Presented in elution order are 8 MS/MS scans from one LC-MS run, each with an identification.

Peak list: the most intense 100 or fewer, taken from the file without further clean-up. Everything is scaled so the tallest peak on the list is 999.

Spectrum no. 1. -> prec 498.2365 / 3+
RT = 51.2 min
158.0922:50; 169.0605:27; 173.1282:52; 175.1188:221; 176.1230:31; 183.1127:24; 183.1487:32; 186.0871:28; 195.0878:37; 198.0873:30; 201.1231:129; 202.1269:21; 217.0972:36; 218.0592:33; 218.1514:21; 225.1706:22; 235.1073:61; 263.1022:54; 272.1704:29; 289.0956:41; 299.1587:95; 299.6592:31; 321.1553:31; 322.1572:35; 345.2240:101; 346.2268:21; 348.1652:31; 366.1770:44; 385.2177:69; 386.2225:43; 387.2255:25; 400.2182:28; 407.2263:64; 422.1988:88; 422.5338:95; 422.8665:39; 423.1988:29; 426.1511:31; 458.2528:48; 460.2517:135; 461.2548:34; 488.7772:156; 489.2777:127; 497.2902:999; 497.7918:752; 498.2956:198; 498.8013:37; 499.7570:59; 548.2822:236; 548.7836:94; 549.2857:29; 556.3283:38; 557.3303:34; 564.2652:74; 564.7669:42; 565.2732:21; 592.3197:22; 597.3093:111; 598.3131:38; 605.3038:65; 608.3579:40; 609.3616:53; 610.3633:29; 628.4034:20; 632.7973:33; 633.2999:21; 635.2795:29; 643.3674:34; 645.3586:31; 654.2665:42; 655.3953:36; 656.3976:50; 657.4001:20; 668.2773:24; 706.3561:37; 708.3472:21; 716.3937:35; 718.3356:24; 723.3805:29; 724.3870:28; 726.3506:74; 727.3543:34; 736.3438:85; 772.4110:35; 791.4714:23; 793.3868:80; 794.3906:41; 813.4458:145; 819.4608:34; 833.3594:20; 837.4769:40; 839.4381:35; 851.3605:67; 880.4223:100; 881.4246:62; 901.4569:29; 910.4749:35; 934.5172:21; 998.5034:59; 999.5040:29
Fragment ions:
| m/z | ion |
|---|---|
| 175.1188 | y1 |
| 345.2240 | y3 |
| 460.2517 | y4 |
| 597.3093 | y5 |
| 299.1587 | y5++ |
| 726.3506 | y6 |
| 839.4381 | y7 |
| 910.4749 | y8 |
| 564.2652 | y10++ |
| 632.7973 | y11++ |
| 422.1988 | y11+++ |
| 366.1770 | b3 |
| 654.2665 | b6 |
| 158.0922 | y1-NH3 |
| 708.3472 | y6-H2O |
| 348.1652 | b3-H2O |
| 201.1231 | a2 |
| 289.0956 | int GC[+57.0215]A |
| 423.1988 | int HDAV |
| 176.1230 | y1 isotope |
| 202.1269 | a2 isotope |
| 299.6592 | y5++ isotope |
| 346.2268 | y3 isotope |
| 422.5338 | y11+++ isotope |
| 422.8665 | y11+++ 2nd isotope |
| 461.2548 | y4 isotope |
| 564.7669 | y10++ isotope |
| 565.2732 | y10++ 2nd isotope |
| 598.3131 | y5 isotope |
| 633.2999 | y11++ isotope |
| 727.3543 | y6 isotope |
Sequence: DLHGC[+57.0215]ALEHDAVR, 0.99
Chemical formula: C61H97N21O21S
Monoisotopic mass: 1491.6889 Da
Taxon: Ruegeria pomeroyi
Further peaks fit a co-eluting peptide: KVGDPPEEGKWPR (3+, m/z 498.93): y2 272.1704, b4 400.2182, y3 458.2528, y5 643.3674, y6 772.4110, y7 901.4569, y8 998.5034

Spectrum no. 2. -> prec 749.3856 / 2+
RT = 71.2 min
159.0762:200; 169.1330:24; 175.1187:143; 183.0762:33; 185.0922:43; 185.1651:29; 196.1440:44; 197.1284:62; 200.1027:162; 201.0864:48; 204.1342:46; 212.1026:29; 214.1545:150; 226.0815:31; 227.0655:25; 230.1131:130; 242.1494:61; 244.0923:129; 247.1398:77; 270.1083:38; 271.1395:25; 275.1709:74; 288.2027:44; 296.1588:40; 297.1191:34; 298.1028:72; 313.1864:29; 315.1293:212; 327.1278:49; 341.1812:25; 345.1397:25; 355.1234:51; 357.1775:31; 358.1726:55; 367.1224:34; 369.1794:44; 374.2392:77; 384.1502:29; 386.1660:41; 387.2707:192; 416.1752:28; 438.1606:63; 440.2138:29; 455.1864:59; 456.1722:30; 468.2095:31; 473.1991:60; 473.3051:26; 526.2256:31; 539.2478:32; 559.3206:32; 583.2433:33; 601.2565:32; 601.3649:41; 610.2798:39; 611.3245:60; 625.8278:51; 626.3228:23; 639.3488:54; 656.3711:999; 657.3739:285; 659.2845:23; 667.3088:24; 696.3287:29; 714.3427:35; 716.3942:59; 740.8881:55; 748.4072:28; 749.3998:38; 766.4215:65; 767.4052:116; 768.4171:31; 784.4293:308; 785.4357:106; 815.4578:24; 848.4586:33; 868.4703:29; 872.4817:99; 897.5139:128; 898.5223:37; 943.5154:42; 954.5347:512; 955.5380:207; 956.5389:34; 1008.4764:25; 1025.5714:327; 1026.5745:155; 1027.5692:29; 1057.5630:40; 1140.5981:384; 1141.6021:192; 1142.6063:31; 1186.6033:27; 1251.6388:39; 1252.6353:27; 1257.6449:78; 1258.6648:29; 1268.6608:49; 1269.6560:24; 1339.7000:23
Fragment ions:
| m/z | ion |
|---|---|
| 175.1187 | y1 |
| 288.2027 | y2 |
| 387.2707 | y3 |
| 559.3206 | y5 |
| 656.3711 | y6 |
| 784.4293 | y7 |
| 897.5139 | y8 |
| 954.5347 | y9 |
| 1025.5714 | y10 |
| 1140.5981 | y11 |
| 1268.6608 | y12 |
| 1339.7000 | y13 |
| 159.0762 | b2 |
| 230.1131 | b3 |
| 358.1726 | b4 |
| 473.1991 | b5 |
| 601.2565 | b7 |
| 714.3427 | b8 |
| 639.3488 | y6-NH3 |
| 766.4215 | y7-H2O |
| 767.4052 | y7-NH3 |
| 1251.6388 | y12-NH3 |
| 625.8278 | y12-H2O++ |
| 212.1026 | b3-H2O |
| 455.1864 | b5-H2O |
| 456.1722 | b5-NH3 |
| 526.2256 | b6-H2O |
| 583.2433 | b7-H2O |
| 696.3287 | b8-H2O |
| 200.1027 | int AQ |
| 244.0923 | int QD |
| 270.1083 | int PGD |
| 271.1395 | int AAQ |
| 315.1293 | int AQD |
| 357.1775 | int DAGL |
| 369.1794 | int PGDV |
| 386.1660 | int AAQD |
| 657.3739 | y6 isotope |
| 785.4357 | y7 isotope |
| 898.5223 | y8 isotope |
| 955.5380 | y9 isotope |
| 956.5389 | y9 2nd isotope |
| 1026.5745 | y10 isotope |
| 1027.5692 | y10 2nd isotope |
| 1141.6021 | y11 isotope |
| 1142.6063 | y11 2nd isotope |
| 1252.6353 | y12-NH3 isotope |
| 1269.6560 | y12 isotope |
Sequence: SAAQDAGLQPGDVIR, 0.99
Chemical formula: C62H104N20O23
Monoisotopic mass: 1496.7583 Da
Taxon: Ruegeria pomeroyi
Further peaks fit a co-eluting peptide: QIAENAGVDGAVVAGK (2+, m/z 749.89): y2 204.1342, b2 242.1494, y3 275.1709, b3 313.1864, y4 374.2392, y5 473.3051, y7 601.3649, y8 716.3942, y9 815.4578, y10 872.4817, y11 943.5154, y12 1057.5630, y13 1186.6033, y14 1257.6449

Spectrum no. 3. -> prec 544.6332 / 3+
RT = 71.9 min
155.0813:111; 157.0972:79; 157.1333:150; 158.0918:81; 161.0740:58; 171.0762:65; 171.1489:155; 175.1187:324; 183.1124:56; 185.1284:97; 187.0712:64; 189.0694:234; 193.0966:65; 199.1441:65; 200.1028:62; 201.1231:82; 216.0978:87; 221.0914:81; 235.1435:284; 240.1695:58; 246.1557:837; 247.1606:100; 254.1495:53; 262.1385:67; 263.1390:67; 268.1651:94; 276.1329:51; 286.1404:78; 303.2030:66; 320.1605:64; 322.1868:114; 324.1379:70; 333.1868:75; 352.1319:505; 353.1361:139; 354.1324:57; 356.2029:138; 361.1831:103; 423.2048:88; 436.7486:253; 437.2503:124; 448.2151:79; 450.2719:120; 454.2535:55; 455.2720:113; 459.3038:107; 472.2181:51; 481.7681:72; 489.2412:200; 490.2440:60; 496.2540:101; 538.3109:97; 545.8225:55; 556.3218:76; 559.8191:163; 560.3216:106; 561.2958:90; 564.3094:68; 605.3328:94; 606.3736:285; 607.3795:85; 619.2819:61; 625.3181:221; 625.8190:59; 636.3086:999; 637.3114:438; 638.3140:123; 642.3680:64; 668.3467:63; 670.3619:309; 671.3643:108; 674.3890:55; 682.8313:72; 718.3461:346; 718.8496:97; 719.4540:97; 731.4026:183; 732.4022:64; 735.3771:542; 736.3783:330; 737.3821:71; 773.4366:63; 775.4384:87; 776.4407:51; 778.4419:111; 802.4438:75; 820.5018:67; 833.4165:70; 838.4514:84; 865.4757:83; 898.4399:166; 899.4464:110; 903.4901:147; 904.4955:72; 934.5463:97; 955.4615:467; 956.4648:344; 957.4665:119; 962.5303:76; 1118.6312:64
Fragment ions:
| m/z | ion |
|---|---|
| 175.1187 | y1 |
| 459.3038 | y4 |
| 606.3736 | y5 |
| 719.4540 | y6 |
| 820.5018 | y7 |
| 934.5463 | y8 |
| 1118.6312 | y10 |
| 559.8191 | y10++ |
| 200.1028 | b2 |
| 158.0918 | y1-NH3 |
| 496.2540 | b5-H2O |
| 560.3216 | y10++ isotope |
| 607.3795 | y5 isotope |
Sequence: QAVTNPSNTIFGVKR, 0.90
Chemical formula: C71H118N22O22
Monoisotopic mass: 1630.8791 Da
Further peaks fit a co-eluting peptide: MGYVFQDAR (2+, m/z 543.76): b2 189.0694, y2 246.1557, b3 352.1319, y3 361.1831, y4 489.2412, y5 636.3086, y6 735.3771, y7 898.4399, y8 955.4615

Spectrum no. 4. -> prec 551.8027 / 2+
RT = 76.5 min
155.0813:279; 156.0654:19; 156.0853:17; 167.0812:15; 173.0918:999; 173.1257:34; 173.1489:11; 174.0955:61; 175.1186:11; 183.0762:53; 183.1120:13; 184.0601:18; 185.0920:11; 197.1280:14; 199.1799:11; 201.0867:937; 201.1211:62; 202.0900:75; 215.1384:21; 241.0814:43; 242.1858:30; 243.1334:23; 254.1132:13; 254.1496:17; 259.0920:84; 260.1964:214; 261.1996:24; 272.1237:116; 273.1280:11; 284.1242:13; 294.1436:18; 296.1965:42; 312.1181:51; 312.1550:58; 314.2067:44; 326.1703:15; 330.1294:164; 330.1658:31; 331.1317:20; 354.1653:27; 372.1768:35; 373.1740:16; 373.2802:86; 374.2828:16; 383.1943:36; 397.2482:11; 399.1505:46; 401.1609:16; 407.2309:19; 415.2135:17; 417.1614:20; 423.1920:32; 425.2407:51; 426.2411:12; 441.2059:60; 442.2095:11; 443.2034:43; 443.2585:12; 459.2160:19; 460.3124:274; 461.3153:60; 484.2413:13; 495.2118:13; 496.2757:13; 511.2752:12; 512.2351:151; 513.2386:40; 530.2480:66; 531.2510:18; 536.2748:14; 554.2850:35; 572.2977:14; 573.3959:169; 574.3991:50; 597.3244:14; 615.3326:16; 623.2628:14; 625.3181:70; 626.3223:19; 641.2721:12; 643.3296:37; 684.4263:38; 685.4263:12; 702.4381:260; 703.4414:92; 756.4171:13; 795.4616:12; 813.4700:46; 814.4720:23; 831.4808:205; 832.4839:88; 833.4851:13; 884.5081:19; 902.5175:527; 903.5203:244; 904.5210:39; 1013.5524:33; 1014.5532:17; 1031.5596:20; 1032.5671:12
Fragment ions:
| m/z | ion |
|---|---|
| 260.1964 | y2 |
| 373.2802 | y3 |
| 460.3124 | y4 |
| 573.3959 | y5 |
| 702.4381 | y6 |
| 831.4808 | y7 |
| 902.5175 | y8 |
| 1031.5596 | y9 |
| 201.0867 | b2 |
| 272.1237 | b3 |
| 242.1858 | y2-H2O |
| 684.4263 | y6-H2O |
| 813.4700 | y7-H2O |
| 884.5081 | y8-H2O |
| 1013.5524 | y9-H2O |
| 183.0762 | b2-H2O |
| 254.1132 | b3-H2O |
| 173.0918 | a2 |
| 183.1120 | int IS-H2O |
| 201.1211 | int IS |
| 215.1384 | int EI-CO |
| 241.0814 | int EE-H2O |
| 243.1334 | int EI |
| 259.0920 | int EE |
| 296.1965 | int ISI-H2O |
| 312.1181 | int EAE-H2O |
| 312.1550 | int EIS-H2O |
| 314.2067 | int ISI |
| 330.1294 | int EAE |
| 330.1658 | int EIS |
| 354.1653 | int EEI-H2O |
| 372.1768 | int EEI |
| 174.0955 | a2 isotope |
| 202.0900 | b2 isotope |
| 261.1996 | y2 isotope |
| 273.1280 | b3 isotope |
| 331.1317 | int EAE isotope |
| 374.2828 | y3 isotope |
| 461.3153 | y4 isotope |
| 574.3991 | y5 isotope |
| 685.4263 | y6-H2O isotope |
| 703.4414 | y6 isotope |
| 814.4720 | y7-H2O isotope |
| 832.4839 | y7 isotope |
| 833.4851 | y7 2nd isotope |
| 903.5203 | y8 isotope |
| 904.5210 | y8 2nd isotope |
| 1014.5532 | y9-H2O isotope |
| 1032.5671 | y9 isotope |
Sequence: AEAEEISILK, 0.99
Chemical formula: C48H83N11O18
Monoisotopic mass: 1101.5918 Da
Taxon: Ruegeria pomeroyi

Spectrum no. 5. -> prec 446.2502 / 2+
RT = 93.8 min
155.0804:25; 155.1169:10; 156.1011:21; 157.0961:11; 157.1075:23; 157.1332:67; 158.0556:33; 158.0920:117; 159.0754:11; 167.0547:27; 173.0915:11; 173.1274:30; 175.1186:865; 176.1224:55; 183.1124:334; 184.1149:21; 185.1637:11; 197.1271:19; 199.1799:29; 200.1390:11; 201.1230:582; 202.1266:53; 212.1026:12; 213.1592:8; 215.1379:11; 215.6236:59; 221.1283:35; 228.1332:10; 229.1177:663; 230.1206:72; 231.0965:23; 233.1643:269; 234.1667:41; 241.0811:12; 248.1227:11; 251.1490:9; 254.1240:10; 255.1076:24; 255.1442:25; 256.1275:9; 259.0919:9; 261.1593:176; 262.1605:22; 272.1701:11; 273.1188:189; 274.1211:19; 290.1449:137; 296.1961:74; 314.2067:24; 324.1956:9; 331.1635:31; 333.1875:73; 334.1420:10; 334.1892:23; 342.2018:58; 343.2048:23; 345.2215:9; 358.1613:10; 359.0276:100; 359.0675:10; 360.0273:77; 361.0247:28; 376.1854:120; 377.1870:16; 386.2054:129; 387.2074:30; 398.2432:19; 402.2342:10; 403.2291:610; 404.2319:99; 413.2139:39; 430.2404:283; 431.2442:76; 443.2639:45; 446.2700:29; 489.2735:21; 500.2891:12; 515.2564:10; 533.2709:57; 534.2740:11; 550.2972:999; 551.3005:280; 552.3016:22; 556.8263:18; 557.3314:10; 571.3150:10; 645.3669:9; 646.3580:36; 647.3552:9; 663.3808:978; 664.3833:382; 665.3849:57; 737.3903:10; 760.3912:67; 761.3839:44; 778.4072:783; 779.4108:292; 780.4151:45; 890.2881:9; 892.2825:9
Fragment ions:
| m/z | ion |
|---|---|
| 175.1186 | y1 |
| 290.1449 | y2 |
| 403.2291 | y3 |
| 550.2972 | y4 |
| 663.3808 | y5 |
| 778.4072 | y6 |
| 229.1177 | b2 |
| 342.2018 | b3 |
| 489.2735 | b4 |
| 157.1075 | y1-H2O |
| 158.0920 | y1-NH3 |
| 273.1188 | y2-NH3 |
| 386.2054 | y3-NH3 |
| 533.2709 | y4-NH3 |
| 645.3669 | y5-H2O |
| 646.3580 | y5-NH3 |
| 760.3912 | y6-H2O |
| 761.3839 | y6-NH3 |
| 201.1230 | a2 |
| 314.2067 | a3 |
| 233.1643 | int LF-CO |
| 261.1593 | int LF |
| 376.1854 | int DLF |
| 176.1224 | y1 isotope |
| 202.1266 | a2 isotope |
| 230.1206 | b2 isotope |
| 234.1667 | int LF-CO isotope |
| 262.1605 | int LF isotope |
| 274.1211 | y2-NH3 isotope |
| 343.2048 | b3 isotope |
| 377.1870 | int DLF isotope |
| 387.2074 | y3-NH3 isotope |
| 404.2319 | y3 isotope |
| 534.2740 | y4-NH3 isotope |
| 551.3005 | y4 isotope |
| 552.3016 | y4 2nd isotope |
| 647.3552 | y5-NH3 isotope |
| 664.3833 | y5 isotope |
| 665.3849 | y5 2nd isotope |
| 779.4108 | y6 isotope |
| 780.4151 | y6 2nd isotope |
Sequence: LDLFIDR, 0.99
Chemical formula: C41H66N10O12
Monoisotopic mass: 890.4862 Da
Taxon: Ruegeria pomeroyi

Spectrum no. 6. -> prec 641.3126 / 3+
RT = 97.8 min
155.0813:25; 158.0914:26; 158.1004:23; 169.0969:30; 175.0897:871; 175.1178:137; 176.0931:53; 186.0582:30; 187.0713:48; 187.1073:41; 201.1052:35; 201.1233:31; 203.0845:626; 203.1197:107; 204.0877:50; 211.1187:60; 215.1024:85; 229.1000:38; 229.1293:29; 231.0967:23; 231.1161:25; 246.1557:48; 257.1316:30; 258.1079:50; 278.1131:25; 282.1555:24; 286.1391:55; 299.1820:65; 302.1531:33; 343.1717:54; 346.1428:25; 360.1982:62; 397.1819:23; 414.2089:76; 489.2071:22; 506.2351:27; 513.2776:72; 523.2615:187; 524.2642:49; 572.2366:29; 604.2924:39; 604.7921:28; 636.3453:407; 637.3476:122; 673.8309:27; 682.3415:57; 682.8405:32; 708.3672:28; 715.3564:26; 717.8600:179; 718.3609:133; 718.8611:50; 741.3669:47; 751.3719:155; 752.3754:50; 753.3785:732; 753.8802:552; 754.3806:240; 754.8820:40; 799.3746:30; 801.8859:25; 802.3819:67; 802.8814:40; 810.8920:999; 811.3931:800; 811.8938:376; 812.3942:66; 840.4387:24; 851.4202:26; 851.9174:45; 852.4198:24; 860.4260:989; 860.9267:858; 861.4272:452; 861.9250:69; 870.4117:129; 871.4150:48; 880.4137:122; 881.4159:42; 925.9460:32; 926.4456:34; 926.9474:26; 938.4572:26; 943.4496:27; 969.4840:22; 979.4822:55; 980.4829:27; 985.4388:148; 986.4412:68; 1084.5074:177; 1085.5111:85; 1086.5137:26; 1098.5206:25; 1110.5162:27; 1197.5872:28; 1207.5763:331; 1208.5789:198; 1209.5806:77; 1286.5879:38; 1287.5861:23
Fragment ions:
| m/z | ion |
|---|---|
| 175.1178 | y1 |
| 246.1557 | y2 |
| 360.1982 | y3 |
| 523.2615 | y4 |
| 636.3453 | y5 |
| 751.3719 | y6 |
| 880.4137 | y7 |
| 979.4822 | y8 |
| 1110.5162 | y9 |
| 1207.5763 | y10 |
| 604.2924 | y10++ |
| 682.3415 | y11++ |
| 717.8600 | y12++ |
| 753.3785 | y13++ |
| 810.8920 | y14++ |
| 860.4260 | y15++ |
| 925.9460 | y16++ |
| 203.0845 | b2 |
| 302.1531 | b3 |
| 715.3564 | b7 |
| 943.4496 | b9 |
| 1286.5879 | b12 |
| 158.0914 | y1-NH3 |
| 229.1293 | y2-NH3 |
| 343.1717 | y3-NH3 |
| 506.2351 | y4-NH3 |
| 673.8309 | y11-NH3++ |
| 801.8859 | y14-H2O++ |
| 802.3819 | y14-NH3++ |
| 851.4202 | y15-H2O++ |
| 851.9174 | y15-NH3++ |
| 175.0897 | a2 |
| 187.0713 | int DA |
| 187.1073 | int VD-CO |
| 201.1052 | int PM-CO |
| 203.1197 | int MV-CO |
| 215.1024 | int VD |
| 229.1000 | int PM |
| 231.1161 | int MV |
| 258.1079 | int DAA |
| 278.1131 | int YN |
| 286.1391 | int VDA |
| 299.1820 | int AAR |
| 346.1428 | int MVD |
| 414.2089 | int DAAR |
| 572.2366 | int PMVED |
| 176.0931 | a2 isotope |
| 204.0877 | b2 isotope |
| 524.2642 | y4 isotope |
| 604.7921 | y10++ isotope |
| 637.3476 | y5 isotope |
| 682.8405 | y11++ isotope |
| 718.3609 | y12++ isotope |
| 718.8611 | y12++ 2nd isotope |
| 752.3754 | y6 isotope |
| 753.8802 | y13++ isotope |
| 754.3806 | y13++ 2nd isotope |
| 754.8820 | y13++ 3rd isotope |
| 802.8814 | y14-NH3++ isotope |
| 811.3931 | y14++ isotope |
| 811.8938 | y14++ 2nd isotope |
| 812.3942 | y14++ 3rd isotope |
| 852.4198 | y15-NH3++ isotope |
| 860.9267 | y15++ isotope |
| 861.4272 | y15++ 2nd isotope |
| 861.9250 | y15++ 3rd isotope |
| 881.4159 | y7 isotope |
| 926.4456 | y16++ isotope |
| 926.9474 | y16++ 2nd isotope |
| 980.4829 | y8 isotope |
| 1208.5789 | y10 isotope |
| 1209.5806 | y10 2nd isotope |
| 1287.5861 | b12 isotope |
Sequence: AMVDAARPMVEDIYNAR, 0.99
Chemical formula: C81H132N24O26S2
Monoisotopic mass: 1920.9186 Da
Taxon: Ruegeria pomeroyi

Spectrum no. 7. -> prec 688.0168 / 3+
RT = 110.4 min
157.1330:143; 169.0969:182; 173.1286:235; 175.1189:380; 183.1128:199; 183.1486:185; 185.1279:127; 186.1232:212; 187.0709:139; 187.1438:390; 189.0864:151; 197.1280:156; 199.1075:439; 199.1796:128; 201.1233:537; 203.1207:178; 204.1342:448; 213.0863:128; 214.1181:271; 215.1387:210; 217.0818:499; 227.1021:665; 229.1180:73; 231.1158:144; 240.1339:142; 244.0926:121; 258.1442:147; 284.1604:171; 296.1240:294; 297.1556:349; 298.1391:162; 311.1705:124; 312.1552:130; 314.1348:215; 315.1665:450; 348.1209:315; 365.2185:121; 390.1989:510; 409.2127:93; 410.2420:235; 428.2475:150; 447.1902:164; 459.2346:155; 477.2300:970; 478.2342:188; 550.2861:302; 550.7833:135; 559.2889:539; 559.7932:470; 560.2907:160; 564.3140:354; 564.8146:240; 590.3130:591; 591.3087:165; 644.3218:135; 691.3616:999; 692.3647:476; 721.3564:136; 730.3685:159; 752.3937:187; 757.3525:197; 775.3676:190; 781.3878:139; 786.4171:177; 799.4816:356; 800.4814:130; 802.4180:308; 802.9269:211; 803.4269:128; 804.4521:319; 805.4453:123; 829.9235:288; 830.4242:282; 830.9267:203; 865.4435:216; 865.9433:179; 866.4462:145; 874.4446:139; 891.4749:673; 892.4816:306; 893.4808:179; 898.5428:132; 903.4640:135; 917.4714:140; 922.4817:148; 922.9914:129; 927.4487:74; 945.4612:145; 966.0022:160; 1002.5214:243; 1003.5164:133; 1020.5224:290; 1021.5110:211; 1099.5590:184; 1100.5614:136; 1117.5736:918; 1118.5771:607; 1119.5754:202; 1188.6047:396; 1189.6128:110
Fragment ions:
| m/z | ion |
|---|---|
| 204.1342 | y2 |
| 390.1989 | y4 |
| 477.2300 | y5 |
| 590.3130 | y6 |
| 691.3616 | y7 |
| 804.4521 | y8 |
| 891.4749 | y9 |
| 1020.5224 | y10 |
| 1117.5736 | y11 |
| 559.2889 | y11++ |
| 1188.6047 | y12 |
| 214.1181 | b3 |
| 315.1665 | b4 |
| 428.2475 | b5 |
| 644.3218 | b7 |
| 775.3676 | b8 |
| 874.4446 | b9 |
| 945.4612 | b10 |
| 1002.5214 | y10-H2O |
| 1099.5590 | y11-H2O |
| 550.2861 | y11-H2O++ |
| 865.4435 | y17-H2O++ |
| 297.1556 | b4-H2O |
| 410.2420 | b5-H2O |
| 757.3525 | b8-H2O |
| 927.4487 | b10-H2O |
| 186.1232 | a3 |
| 917.4714 | a10 |
| 169.0969 | int AP |
| 173.1286 | int VT-CO |
| 183.1128 | int VT-H2O |
| 187.0709 | int GE |
| 187.1438 | int TL-CO |
| 189.0864 | int SE-CO |
| 197.1280 | int TL-H2O |
| 199.1075 | int PE-CO |
| 201.1233 | int VT |
| 203.1207 | int MV-CO |
| 215.1387 | int TL |
| 217.0818 | int SE |
| 227.1021 | int PE |
| 231.1158 | int MV |
| 240.1339 | int GVT-H2O |
| 244.0926 | int GEG |
| 258.1442 | int GVT |
| 296.1240 | int PES-H2O |
| 298.1391 | int APE |
| 314.1348 | int PES |
| 348.1209 | int SEM |
| 447.1902 | int SEMV |
| 478.2342 | y5 isotope |
| 550.7833 | y11-H2O++ isotope |
| 559.7932 | y11++ isotope |
| 560.2907 | y11++ 2nd isotope |
| 692.3647 | y7 isotope |
| 865.9433 | y17-H2O++ isotope |
| 866.4462 | y17-H2O++ 2nd isotope |
| 892.4816 | y9 isotope |
| 893.4808 | y9 2nd isotope |
| 1003.5164 | y10-H2O isotope |
| 1100.5614 | y11-H2O isotope |
| 1118.5771 | y11 isotope |
| 1119.5754 | y11 2nd isotope |
| 1189.6128 | y12 isotope |
Sequence: GGVTLSEMVAPESLTLSGEGK, 0.99
Chemical formula: C87H148N22O33S
Monoisotopic mass: 2061.0300 Da
Taxon: Ruegeria pomeroyi

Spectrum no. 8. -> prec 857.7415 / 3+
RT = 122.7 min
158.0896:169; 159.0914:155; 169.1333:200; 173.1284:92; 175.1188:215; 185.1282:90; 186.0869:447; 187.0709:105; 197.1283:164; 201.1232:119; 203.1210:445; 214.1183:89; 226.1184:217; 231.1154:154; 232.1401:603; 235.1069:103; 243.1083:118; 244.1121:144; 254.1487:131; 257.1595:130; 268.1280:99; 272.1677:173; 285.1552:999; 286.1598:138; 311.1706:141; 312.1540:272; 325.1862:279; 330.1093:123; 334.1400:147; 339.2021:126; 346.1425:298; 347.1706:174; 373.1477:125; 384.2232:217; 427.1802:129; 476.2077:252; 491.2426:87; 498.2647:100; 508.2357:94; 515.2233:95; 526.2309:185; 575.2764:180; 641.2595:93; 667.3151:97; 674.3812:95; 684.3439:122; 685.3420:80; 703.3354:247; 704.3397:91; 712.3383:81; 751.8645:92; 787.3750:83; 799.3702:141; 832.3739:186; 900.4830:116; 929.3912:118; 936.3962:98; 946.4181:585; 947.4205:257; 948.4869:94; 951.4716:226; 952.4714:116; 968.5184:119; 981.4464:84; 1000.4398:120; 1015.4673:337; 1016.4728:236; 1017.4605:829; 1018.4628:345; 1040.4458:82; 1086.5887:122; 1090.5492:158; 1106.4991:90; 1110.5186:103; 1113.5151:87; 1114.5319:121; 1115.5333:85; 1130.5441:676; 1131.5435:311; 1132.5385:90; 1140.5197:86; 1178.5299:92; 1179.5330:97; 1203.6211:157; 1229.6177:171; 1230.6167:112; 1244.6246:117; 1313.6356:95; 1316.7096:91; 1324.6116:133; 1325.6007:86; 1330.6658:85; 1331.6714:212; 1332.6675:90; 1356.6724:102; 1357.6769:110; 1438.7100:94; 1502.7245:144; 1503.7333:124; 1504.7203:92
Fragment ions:
| m/z | ion |
|---|---|
| 175.1188 | y1 |
| 232.1401 | y2 |
| 347.1706 | y3 |
| 476.2077 | y4 |
| 575.2764 | y5 |
| 703.3354 | y6 |
| 832.3739 | y7 |
| 946.4181 | y8 |
| 1017.4605 | y9 |
| 1130.5441 | y10 |
| 1229.6177 | y11 |
| 1330.6658 | y12 |
| 186.0869 | b2 |
| 285.1552 | b3 |
| 384.2232 | b4 |
| 498.2647 | b5 |
| 684.3439 | b6 |
| 799.3702 | b7 |
| 1110.5186 | b10 |
| 929.3912 | y8-NH3 |
| 1000.4398 | y9-NH3 |
| 1113.5151 | y10-NH3 |
| 1313.6356 | y12-NH3 |
| 268.1280 | b3-NH3 |
| 667.3151 | b6-NH3 |
| 158.0896 | a2 |
| 257.1595 | a3 |
| 169.1333 | int PV-CO |
| 173.1284 | int TV-CO |
| 185.1282 | int LA |
| 197.1283 | int PV |
| 201.1232 | int TV |
| 214.1183 | int VN |
| 312.1540 | int DPV |
| 427.1802 | int DPVD |
| 515.2233 | int VNWD |
| 286.1598 | b3 isotope |
| 685.3420 | b6 isotope |
| 704.3397 | y6 isotope |
| 947.4205 | y8 isotope |
| 1018.4628 | y9 isotope |
| 1131.5435 | y10 isotope |
| 1132.5385 | y10 2nd isotope |
| 1230.6167 | y11 isotope |
Sequence: NAVVNWDPVDMTVLANEQVEDGR, 0.99
Chemical formula: C109H171N31O39S
Monoisotopic mass: 2570.2071 Da
Taxon: Ruegeria pomeroyi
Further peaks fit a co-eluting peptide: MVDFAGWEMPVQYPM[+15.9949]GIMGEHK (3+, m/z 857.05): b2 231.1154, b3 346.1425, b8 936.3962, y9 1015.4673, y10 1178.5299

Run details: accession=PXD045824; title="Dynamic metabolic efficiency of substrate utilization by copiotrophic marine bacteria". Organisms in this study: Alteromonas macleodii and Ruegeria pomeroyi DSS-3. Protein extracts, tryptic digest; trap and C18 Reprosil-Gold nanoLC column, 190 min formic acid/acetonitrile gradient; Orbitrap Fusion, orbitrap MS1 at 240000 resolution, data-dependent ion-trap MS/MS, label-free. Conditions of this sample: strain: DSS-3; material: cells; medium: acetate. Proteins were proteolysed with trypsin. The peptides were measured on Orbitrap Fusion.